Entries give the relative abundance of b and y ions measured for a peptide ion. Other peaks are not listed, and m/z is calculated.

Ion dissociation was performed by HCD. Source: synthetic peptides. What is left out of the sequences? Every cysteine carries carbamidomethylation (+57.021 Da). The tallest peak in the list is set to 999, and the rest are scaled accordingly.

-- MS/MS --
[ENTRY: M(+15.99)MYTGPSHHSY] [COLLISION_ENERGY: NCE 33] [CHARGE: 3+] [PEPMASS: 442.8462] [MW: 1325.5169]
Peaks
784.337, 999 "y7"
406.172, 987 "y3"
182.081, 849 "y1"
885.385, 736 "y8"
364.162, 648 "y6^2"
392.672, 602 "y7^2"
630.263, 602 "y5"
269.113, 569 "y2"
727.316, 530 "y6"
443.196, 528 "y8^2"
279.083, 428 "b2"
543.231, 415 "y4"
524.728, 197 "y9^2"
600.216, 154 "b5"
442.146, 149 "b3"
461.183, 88 "b8^2"
1048.448, 59 "y9"
529.713, 51 "b9^2"
921.359, 48 "b8"
1058.418, 48 "b9"
272.119, 45 "y4^2"

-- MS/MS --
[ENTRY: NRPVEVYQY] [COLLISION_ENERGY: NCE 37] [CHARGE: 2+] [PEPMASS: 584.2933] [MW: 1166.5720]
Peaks
596.315, 999 "b5"
695.383, 720 "b6"
858.447, 260 "b7"
182.081, 220 "y1"
271.151, 131 "b2"
467.272, 72 "b4"
986.505, 68 "b8"
310.140, 26 "y2"
298.661, 24 "b5^2"
348.195, 9 "b6^2"

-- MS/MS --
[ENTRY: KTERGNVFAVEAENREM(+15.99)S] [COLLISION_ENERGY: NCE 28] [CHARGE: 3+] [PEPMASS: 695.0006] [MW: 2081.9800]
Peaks
502.270, 999 "b9^2"
981.394, 631 "y8"
551.804, 630 "b10^2"
852.352, 578 "y7"
616.325, 423 "b11^2"
781.315, 354 "y6"
466.751, 351 "b8^2"
1003.532, 329 "b9"
1080.463, 233 "y9"
651.844, 200 "b12^2"
1151.500, 156 "y10"
785.426, 142 "b7"
932.495, 134 "b8"
915.958, 123 "b16^2"
1102.600, 123 "b10"
393.217, 117 "b7^2"
851.437, 84 "b15^2"
977.950, 79 "y17^2"
716.365, 78 "b13^2"
686.358, 67 "b6"
540.735, 64 "y9^2"
253.085, 60 "y2"
989.476, 43 "b17^2"
538.229, 42 "y4"
491.201, 40 "y8^2"
426.679, 36 "y7^2"
927.426, 35 "y16^2"
106.050, 27 "y1"
1231.643, 26 "b11"
343.683, 23 "b6^2"

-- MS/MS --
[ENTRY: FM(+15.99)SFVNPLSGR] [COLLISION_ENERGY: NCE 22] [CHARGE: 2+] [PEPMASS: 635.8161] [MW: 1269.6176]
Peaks
976.521, 999 "y9"
295.111, 906 "b2"
643.352, 640 "y6"
529.309, 532 "y5"
382.143, 219 "b3"
562.282, 184 "y10^2"
628.280, 183 "b5"
889.489, 177 "y8"
319.172, 170 "y3"
529.212, 140 "b4"
232.140, 105 "y2"
952.460, 33 "b8"
432.257, 25 "y4"
1039.492, 17 "b9"
175.119, 13 "y1"
488.764, 12 "y9^2"
1123.556, 12 "y10"
839.376, 5 "b7"
1096.513, 3 "b10"
371.714, 3 "y7^2"
445.248, 3 "y8^2"

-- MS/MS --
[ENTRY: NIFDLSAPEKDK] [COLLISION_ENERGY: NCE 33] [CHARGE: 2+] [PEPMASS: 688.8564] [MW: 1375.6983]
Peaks
147.113, 999 "y1"
1149.579, 982 "y10"
228.134, 901 "b2"
774.399, 714 "y7"
616.330, 659 "y5"
1002.510, 433 "y9"
575.293, 400 "y10^2"
887.483, 324 "y8"
687.367, 295 "y6"
490.230, 208 "b4"
262.140, 167 "y2"
631.835, 152 "y11^2"
501.759, 124 "y9^2"

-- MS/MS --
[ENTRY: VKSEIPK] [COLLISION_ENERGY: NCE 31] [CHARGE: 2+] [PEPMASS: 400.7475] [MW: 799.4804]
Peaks
244.166, 999 "y2"
573.324, 615 "y5"
351.213, 231 "y6^2"
701.419, 220 "y6"
147.113, 121 "y1"
357.250, 91 "y3"
228.171, 69 "b2"
557.329, 45 "b5"
444.245, 19 "b4"
315.203, 10 "b3"
654.382, 9 "b6"

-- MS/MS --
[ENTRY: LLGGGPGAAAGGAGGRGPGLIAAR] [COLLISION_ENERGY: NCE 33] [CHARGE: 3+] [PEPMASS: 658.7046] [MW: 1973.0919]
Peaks
874.469, 999 "y22^2"
676.381, 401 "y16^2"
788.937, 287 "y19^2"
640.863, 243 "y15^2"
175.119, 202 "y1"
740.411, 199 "y18^2"
605.344, 196 "y14^2"
845.958, 175 "y21^2"
817.448, 140 "y20^2"
639.339, 139 "b17^2"
711.900, 137 "y17^2"
227.175, 105 "b2"
931.011, 87 "y23^2"
716.376, 69 "b19^2"
576.833, 27 "y13^2"
512.804, 20 "y11^2"
284.197, 19 "b3"
484.293, 14 "y10^2"

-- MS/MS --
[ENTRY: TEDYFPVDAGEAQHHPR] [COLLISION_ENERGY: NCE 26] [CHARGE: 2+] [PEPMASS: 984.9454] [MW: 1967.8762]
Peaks
1313.635, 999 "y12"
657.321, 786 "y12^2"
272.172, 302 "y2"
1002.486, 301 "y9"
730.855, 281 "y13^2"
812.387, 230 "y14^2"
346.124, 221 "b3"
509.188, 202 "b4"
1117.513, 172 "y10"
409.231, 170 "y3"
931.449, 157 "y8"
656.256, 147 "b5"
869.900, 128 "y15^2"
1460.703, 102 "y13"
1697.719, 101 "b15"
745.385, 83 "y6"
546.290, 74 "y4"
1216.582, 73 "y11"
1560.660, 58 "b14"
967.404, 51 "b8"
674.348, 44 "y5"
231.098, 43 "b2"
559.260, 32 "y10^2"
501.747, 26 "y9^2"
874.428, 23 "y7"
175.119, 22 "y1"
1038.442, 21 "b9"
852.377, 19 "b7"
753.309, 18 "b6"
1423.601, 8 "b13"

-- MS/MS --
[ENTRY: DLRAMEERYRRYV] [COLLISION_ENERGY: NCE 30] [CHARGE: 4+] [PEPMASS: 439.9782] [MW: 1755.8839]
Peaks
347.858, 999 "y7^3"
716.340, 255 "b6"
118.086, 152 "y1"
458.231, 103 "y10^3"
304.844, 92 "y6^3"
492.921, 81 "b11^3"
229.118, 68 "b2"
456.257, 52 "b4"
385.219, 39 "b3"
437.251, 21 "y3"
510.265, 18 "y11^3"
547.276, 16 "b12^3"
434.552, 15 "y9^3"